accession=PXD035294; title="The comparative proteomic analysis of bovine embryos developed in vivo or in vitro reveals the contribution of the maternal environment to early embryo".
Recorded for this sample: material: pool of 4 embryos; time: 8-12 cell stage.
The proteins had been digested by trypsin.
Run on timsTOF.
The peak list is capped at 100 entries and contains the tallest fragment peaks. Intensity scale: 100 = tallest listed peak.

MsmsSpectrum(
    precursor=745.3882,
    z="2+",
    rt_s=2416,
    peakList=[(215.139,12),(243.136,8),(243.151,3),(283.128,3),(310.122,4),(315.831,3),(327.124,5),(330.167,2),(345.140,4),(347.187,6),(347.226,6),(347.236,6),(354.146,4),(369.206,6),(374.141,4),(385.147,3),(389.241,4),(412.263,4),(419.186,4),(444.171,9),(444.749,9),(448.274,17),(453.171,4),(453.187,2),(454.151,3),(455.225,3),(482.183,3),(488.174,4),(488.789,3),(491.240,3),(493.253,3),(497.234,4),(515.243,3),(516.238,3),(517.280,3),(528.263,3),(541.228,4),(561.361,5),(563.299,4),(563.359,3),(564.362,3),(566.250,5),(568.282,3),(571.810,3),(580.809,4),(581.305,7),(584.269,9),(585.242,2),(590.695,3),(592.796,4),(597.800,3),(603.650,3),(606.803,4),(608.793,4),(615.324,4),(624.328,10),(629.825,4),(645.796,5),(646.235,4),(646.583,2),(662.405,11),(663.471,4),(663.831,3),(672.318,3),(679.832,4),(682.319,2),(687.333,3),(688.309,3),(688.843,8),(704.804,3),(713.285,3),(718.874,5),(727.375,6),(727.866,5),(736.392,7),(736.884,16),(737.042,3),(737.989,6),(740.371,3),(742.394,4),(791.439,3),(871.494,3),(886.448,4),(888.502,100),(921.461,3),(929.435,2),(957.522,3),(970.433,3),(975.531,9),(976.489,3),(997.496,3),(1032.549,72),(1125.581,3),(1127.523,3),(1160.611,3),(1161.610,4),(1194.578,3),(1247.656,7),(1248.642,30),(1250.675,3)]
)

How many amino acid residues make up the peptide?
It has 14 residues.

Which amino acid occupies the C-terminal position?
Lysine, symbol K.

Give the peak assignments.
215.14 a2, 243.14 b2, 330.17 b3, 345.14 internal ESQ, 347.23 y3, 444.75 y8^2, 448.27 y4, 497.23 b5-18, 515.24 b5, 561.36 y5, 571.81 y11-18^2, 580.81 y11^2, 584.27 b6-18, 585.24 b6-17, 615.32 y12-18^2, 624.33 y12^2, 662.41 y6, 679.83 y13-18^2, 688.84 y13^2, 736.39 precursor-18^2, 736.88 precursor-17^2, 791.44 y7, 888.50 y8, 929.44 b9, 957.52 y9-18, 975.53 y9, 1032.55 y10, 1160.61 y11, 1161.61 y11+i, 1247.66 y12

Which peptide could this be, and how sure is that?
LESQGSPETLTSLK (confident, 99%)

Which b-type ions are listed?
b2, b3, b5 and b9.